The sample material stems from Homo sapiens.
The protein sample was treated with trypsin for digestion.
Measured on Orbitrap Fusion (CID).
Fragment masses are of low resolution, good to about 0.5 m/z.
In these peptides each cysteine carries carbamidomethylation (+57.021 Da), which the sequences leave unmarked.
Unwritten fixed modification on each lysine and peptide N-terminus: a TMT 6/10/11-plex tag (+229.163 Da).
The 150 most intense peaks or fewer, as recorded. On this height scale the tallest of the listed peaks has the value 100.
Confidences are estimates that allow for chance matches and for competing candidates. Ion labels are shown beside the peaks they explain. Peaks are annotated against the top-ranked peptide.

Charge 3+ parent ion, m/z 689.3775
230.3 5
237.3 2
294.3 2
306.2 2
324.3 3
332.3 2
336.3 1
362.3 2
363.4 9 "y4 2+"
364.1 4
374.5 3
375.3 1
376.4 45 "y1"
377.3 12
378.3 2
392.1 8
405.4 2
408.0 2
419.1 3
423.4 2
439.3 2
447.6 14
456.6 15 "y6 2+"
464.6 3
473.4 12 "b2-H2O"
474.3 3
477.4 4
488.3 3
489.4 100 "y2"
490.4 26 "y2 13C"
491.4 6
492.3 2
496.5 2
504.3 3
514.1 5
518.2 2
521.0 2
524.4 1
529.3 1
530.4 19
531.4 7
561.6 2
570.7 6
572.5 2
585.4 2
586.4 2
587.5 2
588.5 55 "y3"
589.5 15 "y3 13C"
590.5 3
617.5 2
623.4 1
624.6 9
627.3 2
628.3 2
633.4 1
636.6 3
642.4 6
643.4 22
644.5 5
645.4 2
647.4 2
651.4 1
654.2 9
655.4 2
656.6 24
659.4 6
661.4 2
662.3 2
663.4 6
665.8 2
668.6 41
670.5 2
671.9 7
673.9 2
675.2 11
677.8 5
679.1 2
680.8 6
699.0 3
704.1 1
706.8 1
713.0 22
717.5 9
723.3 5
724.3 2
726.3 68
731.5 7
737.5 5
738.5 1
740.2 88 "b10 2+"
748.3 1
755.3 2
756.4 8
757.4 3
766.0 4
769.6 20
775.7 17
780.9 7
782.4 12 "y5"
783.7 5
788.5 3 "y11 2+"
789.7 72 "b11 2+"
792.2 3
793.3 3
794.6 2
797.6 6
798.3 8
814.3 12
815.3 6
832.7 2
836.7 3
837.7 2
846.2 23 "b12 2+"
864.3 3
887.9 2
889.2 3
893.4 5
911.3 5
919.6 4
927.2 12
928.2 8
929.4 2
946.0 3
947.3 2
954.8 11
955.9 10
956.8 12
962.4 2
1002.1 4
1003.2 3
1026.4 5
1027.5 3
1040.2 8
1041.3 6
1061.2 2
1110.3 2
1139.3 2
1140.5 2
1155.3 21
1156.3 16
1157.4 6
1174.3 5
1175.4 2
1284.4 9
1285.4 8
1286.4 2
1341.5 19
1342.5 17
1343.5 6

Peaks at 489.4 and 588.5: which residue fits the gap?
The step is 99.1; valine (V) has residue mass 99.1 and matches it.

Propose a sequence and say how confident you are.
FNYCILDEGHVIK, near certain, 99%

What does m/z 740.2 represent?
Ion: b10 2+. m/z: 740.2. Corresponds to the first 10 residues (FNYCILDEGH), charge 2+.

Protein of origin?
TATA-binding protein-associated factor 172 (BTAF1, O14981), residues 1398 to 1410.